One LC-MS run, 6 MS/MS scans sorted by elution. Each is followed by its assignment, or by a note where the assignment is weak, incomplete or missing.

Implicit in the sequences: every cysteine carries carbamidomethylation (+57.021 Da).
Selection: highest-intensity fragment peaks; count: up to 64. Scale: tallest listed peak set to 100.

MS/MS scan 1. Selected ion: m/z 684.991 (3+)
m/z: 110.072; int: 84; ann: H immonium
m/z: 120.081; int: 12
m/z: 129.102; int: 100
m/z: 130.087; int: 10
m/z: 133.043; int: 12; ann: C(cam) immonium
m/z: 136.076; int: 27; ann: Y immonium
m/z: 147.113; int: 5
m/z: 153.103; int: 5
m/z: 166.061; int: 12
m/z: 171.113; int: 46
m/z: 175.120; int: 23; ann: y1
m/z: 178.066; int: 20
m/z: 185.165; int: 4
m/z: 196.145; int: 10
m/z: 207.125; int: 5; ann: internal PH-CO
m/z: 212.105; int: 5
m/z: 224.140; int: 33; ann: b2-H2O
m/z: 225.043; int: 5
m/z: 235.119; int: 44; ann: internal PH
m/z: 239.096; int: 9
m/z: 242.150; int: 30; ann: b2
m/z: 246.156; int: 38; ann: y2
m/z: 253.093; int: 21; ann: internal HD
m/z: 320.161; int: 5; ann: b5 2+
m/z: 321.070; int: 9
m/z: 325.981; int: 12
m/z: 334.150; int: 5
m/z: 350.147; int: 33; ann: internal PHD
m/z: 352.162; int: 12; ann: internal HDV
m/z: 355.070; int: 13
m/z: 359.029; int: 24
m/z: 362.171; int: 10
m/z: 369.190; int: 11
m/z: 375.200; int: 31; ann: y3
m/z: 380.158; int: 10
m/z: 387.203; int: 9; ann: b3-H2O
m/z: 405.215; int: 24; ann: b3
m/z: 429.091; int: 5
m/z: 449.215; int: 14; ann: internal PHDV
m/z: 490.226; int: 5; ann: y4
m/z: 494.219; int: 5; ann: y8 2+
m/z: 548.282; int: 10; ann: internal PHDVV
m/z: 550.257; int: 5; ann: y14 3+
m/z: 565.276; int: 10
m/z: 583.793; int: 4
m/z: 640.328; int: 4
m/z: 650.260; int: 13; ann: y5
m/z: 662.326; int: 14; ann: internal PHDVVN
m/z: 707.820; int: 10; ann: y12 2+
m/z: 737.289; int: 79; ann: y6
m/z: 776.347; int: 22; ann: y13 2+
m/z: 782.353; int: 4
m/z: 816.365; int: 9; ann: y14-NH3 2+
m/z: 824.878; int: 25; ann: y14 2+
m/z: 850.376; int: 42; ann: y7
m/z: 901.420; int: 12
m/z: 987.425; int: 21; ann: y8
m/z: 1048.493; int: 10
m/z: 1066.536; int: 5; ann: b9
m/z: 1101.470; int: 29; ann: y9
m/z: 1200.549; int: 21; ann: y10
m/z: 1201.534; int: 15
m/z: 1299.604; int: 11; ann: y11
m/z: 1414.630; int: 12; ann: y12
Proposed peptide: (ac)-AKYPHDVVNHLSCDEAR - secure
Mods: acetylation on the N-terminus; Explained intensity: 66%; Bond coverage: 15 of 16

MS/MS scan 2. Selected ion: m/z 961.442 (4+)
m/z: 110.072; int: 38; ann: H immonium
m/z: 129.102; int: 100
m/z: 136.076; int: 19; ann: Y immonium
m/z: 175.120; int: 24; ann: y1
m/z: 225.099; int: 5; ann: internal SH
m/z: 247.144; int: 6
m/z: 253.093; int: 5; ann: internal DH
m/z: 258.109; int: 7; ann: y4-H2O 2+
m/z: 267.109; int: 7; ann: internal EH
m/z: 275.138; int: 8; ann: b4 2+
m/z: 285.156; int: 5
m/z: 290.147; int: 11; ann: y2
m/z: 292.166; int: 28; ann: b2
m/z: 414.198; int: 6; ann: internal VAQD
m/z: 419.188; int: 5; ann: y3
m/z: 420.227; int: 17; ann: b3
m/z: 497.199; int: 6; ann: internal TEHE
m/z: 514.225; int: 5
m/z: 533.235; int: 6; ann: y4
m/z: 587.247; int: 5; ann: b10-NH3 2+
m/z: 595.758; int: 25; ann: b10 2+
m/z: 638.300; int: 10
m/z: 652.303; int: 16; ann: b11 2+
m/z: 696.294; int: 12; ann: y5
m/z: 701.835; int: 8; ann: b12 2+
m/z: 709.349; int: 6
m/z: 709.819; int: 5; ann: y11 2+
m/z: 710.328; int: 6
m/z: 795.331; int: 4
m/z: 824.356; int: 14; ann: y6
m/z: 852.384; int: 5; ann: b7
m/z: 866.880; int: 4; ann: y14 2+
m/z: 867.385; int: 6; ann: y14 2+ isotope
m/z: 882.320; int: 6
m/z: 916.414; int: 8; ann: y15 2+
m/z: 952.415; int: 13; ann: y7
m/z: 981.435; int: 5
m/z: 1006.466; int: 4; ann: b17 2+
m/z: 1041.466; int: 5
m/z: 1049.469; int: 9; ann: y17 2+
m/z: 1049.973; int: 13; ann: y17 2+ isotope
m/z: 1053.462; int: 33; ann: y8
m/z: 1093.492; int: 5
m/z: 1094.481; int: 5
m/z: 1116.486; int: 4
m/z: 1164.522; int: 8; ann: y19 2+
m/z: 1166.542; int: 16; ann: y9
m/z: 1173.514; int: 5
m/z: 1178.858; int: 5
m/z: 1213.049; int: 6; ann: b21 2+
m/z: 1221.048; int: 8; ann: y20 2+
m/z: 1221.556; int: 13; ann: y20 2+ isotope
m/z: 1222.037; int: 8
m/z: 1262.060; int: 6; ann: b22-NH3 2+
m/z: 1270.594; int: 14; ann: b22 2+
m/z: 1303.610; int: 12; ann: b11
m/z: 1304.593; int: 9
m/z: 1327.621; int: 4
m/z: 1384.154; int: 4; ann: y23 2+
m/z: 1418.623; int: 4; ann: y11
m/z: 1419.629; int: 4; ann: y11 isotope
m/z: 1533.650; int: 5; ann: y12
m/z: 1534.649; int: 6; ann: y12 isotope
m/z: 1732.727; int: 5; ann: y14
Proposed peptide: YKQESSESHNIVITEHEVAQDDHLTQQYNEDR - secure
Mods: none; Explained intensity: 70%; Bond coverage: 24 of 31

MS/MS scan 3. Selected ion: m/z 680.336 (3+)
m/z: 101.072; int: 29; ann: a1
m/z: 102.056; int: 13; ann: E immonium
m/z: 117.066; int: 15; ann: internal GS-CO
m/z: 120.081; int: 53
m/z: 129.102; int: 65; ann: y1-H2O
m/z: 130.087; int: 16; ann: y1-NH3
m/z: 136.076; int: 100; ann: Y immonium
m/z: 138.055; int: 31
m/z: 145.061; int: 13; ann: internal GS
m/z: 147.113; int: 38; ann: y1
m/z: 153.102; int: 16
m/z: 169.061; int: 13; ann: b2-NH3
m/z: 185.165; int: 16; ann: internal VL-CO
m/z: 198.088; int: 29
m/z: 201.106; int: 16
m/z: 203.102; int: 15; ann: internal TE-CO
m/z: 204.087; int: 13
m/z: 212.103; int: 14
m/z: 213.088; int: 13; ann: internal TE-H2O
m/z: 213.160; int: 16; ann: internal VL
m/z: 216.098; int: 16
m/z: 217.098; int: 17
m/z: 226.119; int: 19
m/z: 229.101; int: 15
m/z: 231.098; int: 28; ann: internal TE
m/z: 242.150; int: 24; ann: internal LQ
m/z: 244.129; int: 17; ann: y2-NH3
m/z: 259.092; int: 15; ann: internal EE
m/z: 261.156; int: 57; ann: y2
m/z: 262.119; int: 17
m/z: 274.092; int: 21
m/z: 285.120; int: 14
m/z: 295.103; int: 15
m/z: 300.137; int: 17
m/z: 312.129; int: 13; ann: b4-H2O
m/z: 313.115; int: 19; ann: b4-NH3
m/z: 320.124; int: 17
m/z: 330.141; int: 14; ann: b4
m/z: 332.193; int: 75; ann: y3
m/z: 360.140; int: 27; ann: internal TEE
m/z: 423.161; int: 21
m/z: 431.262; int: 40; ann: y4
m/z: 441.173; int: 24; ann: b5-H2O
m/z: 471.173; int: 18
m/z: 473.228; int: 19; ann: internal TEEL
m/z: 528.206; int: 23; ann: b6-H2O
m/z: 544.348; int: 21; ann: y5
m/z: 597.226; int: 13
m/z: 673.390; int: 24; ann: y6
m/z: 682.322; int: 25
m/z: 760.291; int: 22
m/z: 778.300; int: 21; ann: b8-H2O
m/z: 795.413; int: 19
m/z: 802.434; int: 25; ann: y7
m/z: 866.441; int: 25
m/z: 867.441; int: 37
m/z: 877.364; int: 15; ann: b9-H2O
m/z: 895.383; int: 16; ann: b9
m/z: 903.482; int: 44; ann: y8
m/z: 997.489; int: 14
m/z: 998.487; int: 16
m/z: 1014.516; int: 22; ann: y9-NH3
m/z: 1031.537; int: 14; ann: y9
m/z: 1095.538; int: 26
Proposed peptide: QGGSQ(deam)SSYVLQTEELVANK - uncertain; or Q(deam)GGSQSSYVLQTEELVANK - uncertain
Too few site-determining ions to place the modification firmly.

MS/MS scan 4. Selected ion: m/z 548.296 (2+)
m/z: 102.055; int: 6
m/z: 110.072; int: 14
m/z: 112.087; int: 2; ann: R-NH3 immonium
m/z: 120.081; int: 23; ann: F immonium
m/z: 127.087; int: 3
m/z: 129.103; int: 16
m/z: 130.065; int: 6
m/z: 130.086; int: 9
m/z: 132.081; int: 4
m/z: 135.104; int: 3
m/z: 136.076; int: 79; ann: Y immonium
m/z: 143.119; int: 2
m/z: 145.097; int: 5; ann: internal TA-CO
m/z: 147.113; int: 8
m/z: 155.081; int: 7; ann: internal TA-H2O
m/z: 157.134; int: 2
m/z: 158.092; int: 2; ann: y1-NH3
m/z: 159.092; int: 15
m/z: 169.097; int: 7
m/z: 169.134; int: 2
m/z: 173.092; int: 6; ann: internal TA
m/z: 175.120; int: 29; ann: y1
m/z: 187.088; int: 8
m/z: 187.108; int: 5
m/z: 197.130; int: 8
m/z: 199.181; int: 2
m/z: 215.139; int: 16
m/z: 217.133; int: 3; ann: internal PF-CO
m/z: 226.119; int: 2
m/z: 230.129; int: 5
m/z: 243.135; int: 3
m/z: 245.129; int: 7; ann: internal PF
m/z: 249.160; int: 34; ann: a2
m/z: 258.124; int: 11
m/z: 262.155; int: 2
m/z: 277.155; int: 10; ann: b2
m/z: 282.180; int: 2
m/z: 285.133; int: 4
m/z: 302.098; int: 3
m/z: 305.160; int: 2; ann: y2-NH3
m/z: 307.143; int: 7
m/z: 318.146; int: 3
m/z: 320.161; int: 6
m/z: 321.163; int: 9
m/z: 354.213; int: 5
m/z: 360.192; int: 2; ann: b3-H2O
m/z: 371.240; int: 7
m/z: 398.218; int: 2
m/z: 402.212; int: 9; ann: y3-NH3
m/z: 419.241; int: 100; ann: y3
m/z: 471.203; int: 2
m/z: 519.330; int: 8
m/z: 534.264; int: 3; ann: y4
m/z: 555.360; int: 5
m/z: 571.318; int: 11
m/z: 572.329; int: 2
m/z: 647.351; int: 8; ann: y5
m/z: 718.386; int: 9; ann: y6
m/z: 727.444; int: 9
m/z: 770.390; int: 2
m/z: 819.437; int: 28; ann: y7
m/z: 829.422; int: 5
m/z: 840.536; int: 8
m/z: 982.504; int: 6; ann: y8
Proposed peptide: IYTALDPFR - secure
Mods: none; Explained intensity: 59%; Bond coverage: 7 of 8

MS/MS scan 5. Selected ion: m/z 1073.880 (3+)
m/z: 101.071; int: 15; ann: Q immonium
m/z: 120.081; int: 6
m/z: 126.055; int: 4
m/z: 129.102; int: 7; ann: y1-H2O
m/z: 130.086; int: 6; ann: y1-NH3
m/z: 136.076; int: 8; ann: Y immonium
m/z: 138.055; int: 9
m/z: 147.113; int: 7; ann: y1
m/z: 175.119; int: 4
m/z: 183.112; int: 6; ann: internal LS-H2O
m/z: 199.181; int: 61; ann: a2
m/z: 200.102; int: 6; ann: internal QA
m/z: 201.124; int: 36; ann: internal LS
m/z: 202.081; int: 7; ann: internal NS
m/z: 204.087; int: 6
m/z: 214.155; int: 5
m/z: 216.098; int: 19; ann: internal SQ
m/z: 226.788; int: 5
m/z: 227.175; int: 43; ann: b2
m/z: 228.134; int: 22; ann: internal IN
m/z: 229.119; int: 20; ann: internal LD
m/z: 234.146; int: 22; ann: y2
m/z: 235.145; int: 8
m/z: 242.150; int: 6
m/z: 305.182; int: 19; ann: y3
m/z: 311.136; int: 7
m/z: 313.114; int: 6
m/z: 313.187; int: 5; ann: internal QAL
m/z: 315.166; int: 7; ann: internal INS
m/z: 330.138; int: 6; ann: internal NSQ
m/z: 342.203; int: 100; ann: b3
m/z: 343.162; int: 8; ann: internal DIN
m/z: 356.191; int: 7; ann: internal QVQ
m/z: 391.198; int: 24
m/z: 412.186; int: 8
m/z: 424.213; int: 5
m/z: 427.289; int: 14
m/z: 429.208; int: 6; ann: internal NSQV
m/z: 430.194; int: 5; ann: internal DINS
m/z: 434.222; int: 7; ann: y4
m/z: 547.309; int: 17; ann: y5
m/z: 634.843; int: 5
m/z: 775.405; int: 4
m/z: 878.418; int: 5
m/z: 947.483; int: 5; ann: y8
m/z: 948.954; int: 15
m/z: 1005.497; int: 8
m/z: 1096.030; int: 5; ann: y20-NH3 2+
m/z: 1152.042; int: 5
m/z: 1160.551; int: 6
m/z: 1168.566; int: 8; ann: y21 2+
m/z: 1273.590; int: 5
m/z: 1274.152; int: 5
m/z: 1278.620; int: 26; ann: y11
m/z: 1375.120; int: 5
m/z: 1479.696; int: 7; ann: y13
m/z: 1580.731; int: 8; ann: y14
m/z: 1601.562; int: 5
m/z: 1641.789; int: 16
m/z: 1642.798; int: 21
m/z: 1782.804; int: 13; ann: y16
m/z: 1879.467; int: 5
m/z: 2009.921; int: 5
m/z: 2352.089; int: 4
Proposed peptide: ILDINSQVQQALLSDTSNPAYREDIEASK at M+1 - probable
Mods: none; Explained intensity: 70%; Bond coverage: 13 of 28

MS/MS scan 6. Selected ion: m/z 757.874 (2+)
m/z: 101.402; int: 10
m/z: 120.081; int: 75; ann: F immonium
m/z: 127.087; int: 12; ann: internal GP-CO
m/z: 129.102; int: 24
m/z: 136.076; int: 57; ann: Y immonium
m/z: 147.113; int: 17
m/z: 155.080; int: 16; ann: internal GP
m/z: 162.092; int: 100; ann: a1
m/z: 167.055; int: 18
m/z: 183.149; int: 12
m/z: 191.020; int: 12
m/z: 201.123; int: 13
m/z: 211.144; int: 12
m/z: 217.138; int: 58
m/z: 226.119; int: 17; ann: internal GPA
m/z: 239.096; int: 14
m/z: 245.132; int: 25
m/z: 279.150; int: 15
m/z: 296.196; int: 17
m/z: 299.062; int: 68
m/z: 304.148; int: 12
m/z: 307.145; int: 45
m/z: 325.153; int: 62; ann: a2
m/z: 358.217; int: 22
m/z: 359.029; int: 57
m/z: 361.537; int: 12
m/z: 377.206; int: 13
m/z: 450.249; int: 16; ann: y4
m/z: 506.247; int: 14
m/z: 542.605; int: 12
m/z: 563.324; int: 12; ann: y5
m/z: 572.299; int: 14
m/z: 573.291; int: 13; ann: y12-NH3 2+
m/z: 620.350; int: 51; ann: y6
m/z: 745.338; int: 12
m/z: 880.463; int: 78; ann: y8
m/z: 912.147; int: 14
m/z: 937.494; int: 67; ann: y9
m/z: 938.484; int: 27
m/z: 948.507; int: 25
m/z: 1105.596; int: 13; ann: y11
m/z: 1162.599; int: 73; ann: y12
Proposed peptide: (ac)-FYGPAGPYGIFAGR - secure
Mods: acetylation on the N-terminus; Explained intensity: 53%; Bond coverage: 7 of 13

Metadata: Source species: Homo sapiens. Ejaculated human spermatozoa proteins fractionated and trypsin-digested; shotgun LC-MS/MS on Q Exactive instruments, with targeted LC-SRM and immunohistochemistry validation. The sample: material: ejaculated spermatozoa. Digestion was done with trypsin. How were the ions fragmented? By HCD.